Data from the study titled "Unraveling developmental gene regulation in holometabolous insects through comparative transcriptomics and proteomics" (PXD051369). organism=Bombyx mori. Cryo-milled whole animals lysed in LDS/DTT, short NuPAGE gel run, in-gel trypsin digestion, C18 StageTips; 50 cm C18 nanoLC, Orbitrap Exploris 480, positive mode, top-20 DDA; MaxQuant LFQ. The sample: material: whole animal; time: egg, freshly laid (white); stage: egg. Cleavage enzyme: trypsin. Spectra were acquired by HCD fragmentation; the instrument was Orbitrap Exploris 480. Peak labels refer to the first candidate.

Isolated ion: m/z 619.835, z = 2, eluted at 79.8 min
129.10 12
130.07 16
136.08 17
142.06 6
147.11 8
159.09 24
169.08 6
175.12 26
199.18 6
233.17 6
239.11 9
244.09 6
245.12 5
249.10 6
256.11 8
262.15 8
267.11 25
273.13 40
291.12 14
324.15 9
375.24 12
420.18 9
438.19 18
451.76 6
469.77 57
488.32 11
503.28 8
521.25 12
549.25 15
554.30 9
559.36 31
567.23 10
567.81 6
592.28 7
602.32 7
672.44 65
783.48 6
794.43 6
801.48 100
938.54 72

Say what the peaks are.
| m/z | ion |
|---|---|
| 175.12 | y1+ |
| 262.15 | y2+ |
| 375.24 | y3+ |
| 488.32 | y4+ |
| 559.36 | y5+ |
| 672.44 | y6+ |
| 801.48 | y7+ |
| 938.54 | y8+ |
| 469.77 | y8++ |
| 438.19 | b3+ |
| 567.23 | b4+ |
| 245.12 | y2-NH3+ |
| 554.30 | y9-NH3++ |
| 420.18 | b3-H2O+ |
| 273.13 | a2+ |
| 239.11 | int HE-CO |
| 249.10 | int HE-H2O |
| 267.11 | int HE |
| 324.15 | int WH |
| 159.09 | immonium W |

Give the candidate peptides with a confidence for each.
{"NWHELAILSR": 0.99}

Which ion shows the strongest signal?
Ion: y7+. m/z: 801.48. Corresponds to the last 7 residues (ELAILSR), charge 1+.

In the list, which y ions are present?
y1, y2, y3, y4, y5, y6, y7 and y8.

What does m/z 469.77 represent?
The ion at m/z 469.77 is y8++, corresponding to the last 8 residues (HELAILSR), charge 2+.

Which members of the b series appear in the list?
b3 and b4.